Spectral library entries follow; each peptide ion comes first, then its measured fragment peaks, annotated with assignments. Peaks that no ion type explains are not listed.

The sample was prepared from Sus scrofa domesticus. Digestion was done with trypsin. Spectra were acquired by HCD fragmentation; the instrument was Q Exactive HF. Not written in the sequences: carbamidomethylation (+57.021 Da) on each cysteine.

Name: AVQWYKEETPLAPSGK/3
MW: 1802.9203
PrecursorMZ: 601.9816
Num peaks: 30
129.102 43 y1-H2O
130.086 9 y1-NH3
136.076 21 imm Y
143.118 49 a2
147.113 14 y1
159.092 33 imm W
171.113 20 b2
204.134 17 y2
256.130 6 internal APS
282.181 8 internal PLA
291.168 16 y3
299.172 26 b3
335.200 36 y7 2+
370.208 12 y4-H2O
388.219 100 y4
441.247 7 y5-H2O
459.256 40 y5
488.238 5 internal KEET
572.343 18 y6
578.813 6 y11 2+
607.288 6 internal WYKE
669.392 54 y7
770.444 10 y8
808.411 8 y14-H2O 2+
808.912 11 y14-NH3 2+
905.456 7 b7
1016.488 16 b8-H2O
1028.528 13 y10
1034.501 5 b8
1156.617 6 y11
Confidence: almost certain, 99%

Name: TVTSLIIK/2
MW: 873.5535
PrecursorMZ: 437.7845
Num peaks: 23
72.081 9 imm V
74.061 9 a1
84.081 2 imm K-NH3
86.097 14 imm L/I
129.102 8 y1-H2O
130.086 3 y1-NH3
147.113 7 y1
173.128 100 a2
189.087 2 internal TS
199.181 2 internal LI-CO
201.123 15 b2
227.176 2 internal LI
242.187 1 y2-H2O
260.197 10 y2
284.160 12 b3-H2O
302.171 13 b3
314.207 1 internal SLI
373.281 2 y3
387.260 4 y7 2+
415.255 8 internal TSLI
486.364 2 y4
573.396 2 y5
674.444 14 y6
Confidence: almost certain, 99%

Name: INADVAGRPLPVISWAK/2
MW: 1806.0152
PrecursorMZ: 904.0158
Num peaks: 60
129.103 41 y1-H2O
130.086 24 y1-NH3
147.113 50 y1
159.092 100 imm W
186.087 12 internal NA
197.128 15 internal PV
200.140 21 a2
201.123 11 y2-NH3
211.108 9 b2-NH3
218.150 88 y2
228.134 46 b2
246.123 12 internal SW-CO
274.119 17 internal SW
299.172 17 b3
301.115 11 internal NAD
310.212 12 internal LPV
387.202 7 y3-NH3
397.173 10 b4-NH3
397.245 7 internal PVIS
400.183 17 internal NADV
404.230 55 y3
414.198 26 b4
491.262 80 y4
504.288 9 b10 2+
513.267 12 b5
552.813 11 b11 2+
584.305 8 b6
602.346 22 b12 2+
604.347 28 y5
658.891 7 b13 2+
693.397 10 b14-H2O 2+
693.901 11 b14-H2O 2+ 13C
697.419 36 y13 2+
790.461 12 y15 2+
797.424 39 b8
800.464 28 y7
821.960 10 b16-H2O 2+
847.472 14 y16 2+
847.978 21 y16 2+ 13C
895.003 12 prec-H2O 2+
979.567 20 a10
1007.568 61 b10
1010.613 18 y9
1175.687 25 a12
1176.694 30 a12 13C
1203.685 64 b12
1206.699 8 y11-NH3
1223.728 17 y11
1277.729 9 y12-NH3
1288.775 44 a13
1294.759 30 y12
1316.770 64 b13
1375.812 20 y13-H2O
1385.787 41 b14-H2O
1393.830 7 y13
1403.803 68 b14
1561.884 35 y15-H2O
1579.906 6 y15
1589.895 28 b15
1660.927 28 b16
Confidence: almost certain, 99%